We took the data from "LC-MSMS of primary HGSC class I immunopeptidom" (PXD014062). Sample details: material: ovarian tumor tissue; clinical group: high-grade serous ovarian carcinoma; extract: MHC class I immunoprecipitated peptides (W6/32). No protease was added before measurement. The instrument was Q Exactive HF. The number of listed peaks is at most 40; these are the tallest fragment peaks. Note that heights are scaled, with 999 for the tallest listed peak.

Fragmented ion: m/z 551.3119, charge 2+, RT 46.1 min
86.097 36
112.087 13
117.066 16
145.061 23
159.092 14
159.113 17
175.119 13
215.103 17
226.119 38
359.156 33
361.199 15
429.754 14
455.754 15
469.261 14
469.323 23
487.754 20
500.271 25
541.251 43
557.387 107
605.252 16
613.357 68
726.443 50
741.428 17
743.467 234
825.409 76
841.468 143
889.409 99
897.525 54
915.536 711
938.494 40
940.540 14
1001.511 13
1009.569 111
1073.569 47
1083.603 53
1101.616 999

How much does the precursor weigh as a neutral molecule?
By the relation M = (m/z − 1.00728) × 2, M is 1100.609 Da.

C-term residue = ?
W, tryptophan.

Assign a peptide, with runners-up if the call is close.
{"GSVDILRRW": "firm, 99%"}

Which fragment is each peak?
immonium L/I at 86.10, immonium R-NH3 at 112.09, a(2) at 117.07, b(2) at 145.06, immonium W at 159.09, b(3)-H2O at 226.12, b(4) at 359.16, y(2) at 361.20, y(6)++ at 429.75, y(3)-NH3 at 500.27, y(4)-NH3 at 613.36, y(5)-NH3 at 726.44, b(7) at 741.43, y(5) at 743.47, y(6)-NH3 at 841.47, b(8) at 897.53, y(7)-NH3 at 940.54, p at 1101.62

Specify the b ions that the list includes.
b2, b4, b7 and b8.

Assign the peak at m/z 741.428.
Identity of m/z 741.428: b(7) - the first 7 residues (GSVDILR), charge 1+.

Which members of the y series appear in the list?
y2, y5 and y6.

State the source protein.
Protein-glutamine gamma-glutamyltransferase 2 (TGM2, P21980), residues 256 to 264.